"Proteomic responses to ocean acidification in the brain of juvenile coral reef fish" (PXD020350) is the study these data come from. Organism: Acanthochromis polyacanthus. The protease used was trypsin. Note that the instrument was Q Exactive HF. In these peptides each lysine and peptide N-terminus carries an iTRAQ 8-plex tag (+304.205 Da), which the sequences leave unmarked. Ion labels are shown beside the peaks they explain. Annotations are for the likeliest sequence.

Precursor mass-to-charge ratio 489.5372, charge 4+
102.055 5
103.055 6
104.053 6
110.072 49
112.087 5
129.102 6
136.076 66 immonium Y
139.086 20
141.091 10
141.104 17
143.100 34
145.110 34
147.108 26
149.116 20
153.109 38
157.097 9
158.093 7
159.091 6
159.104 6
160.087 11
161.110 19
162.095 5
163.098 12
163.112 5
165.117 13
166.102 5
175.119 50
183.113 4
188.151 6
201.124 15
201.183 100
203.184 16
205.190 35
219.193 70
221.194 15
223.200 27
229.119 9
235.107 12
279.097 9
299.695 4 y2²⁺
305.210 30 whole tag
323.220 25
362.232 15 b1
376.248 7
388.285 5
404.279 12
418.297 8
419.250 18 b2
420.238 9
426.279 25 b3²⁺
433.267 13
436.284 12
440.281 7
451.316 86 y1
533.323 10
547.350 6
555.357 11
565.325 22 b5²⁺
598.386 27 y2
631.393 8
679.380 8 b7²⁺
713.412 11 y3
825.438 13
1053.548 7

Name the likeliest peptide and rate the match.
GGKYDLDFK, probability 99%

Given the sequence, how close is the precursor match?
Calculated m/z 489.5396 implies an error of -4.8 ppm.

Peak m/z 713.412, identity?
The peak at m/z 713.412 comes from y3, that is, the last 3 residues (DFK), charge 1+.

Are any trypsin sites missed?
Missed cleavage count: 1; located after K3.